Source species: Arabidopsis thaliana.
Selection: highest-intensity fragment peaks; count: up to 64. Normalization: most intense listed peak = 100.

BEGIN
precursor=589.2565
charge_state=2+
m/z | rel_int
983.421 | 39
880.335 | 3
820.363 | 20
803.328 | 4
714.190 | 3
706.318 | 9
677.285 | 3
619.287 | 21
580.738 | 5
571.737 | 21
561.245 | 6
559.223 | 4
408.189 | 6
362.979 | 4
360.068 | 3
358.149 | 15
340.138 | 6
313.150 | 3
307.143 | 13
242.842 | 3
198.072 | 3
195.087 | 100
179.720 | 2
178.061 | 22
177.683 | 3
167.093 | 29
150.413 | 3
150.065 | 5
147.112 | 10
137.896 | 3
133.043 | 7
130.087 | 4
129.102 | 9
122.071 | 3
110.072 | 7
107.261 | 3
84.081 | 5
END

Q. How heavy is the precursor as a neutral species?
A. 1176.498 Da [(m/z − 1.00728) × 2].

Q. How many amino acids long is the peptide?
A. It contains 10 residues.

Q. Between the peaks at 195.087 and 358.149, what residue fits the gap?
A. The observed gap, 163.062, agrees with the residue mass of tyrosine (Y), 163.063.

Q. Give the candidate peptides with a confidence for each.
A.
1. GHYNSPNTC[Carbamidomethyl]K | almost certain, 99%

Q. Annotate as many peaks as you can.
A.
Imm-K-NH3 84.081
Imm-H 110.072
y1-H2O 129.102
y1-NH3 130.087
Imm-C(cam) 133.043
y1 147.112
a2 167.093
b2 195.087
y2 307.143
internal PNT 313.150
b3-H2O 340.138
b3 358.149
y3 408.189
b5 559.223
prec-NH3^2+ 580.738
y5 619.287
y6 706.318
y7-NH3 803.328
y7 820.363
y8 983.421

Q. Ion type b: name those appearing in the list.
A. b2, b3 and b5.

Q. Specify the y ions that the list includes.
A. y1, y2, y3, y5, y6, y7 and y8.

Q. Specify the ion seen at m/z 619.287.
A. The signal at m/z 619.287 corresponds to y5, namely the last 5 residues (PNTCK), charge 1+.

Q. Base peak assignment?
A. The signal at m/z 195.087 is annotated b2: the first 2 residues (GH), charge 1+.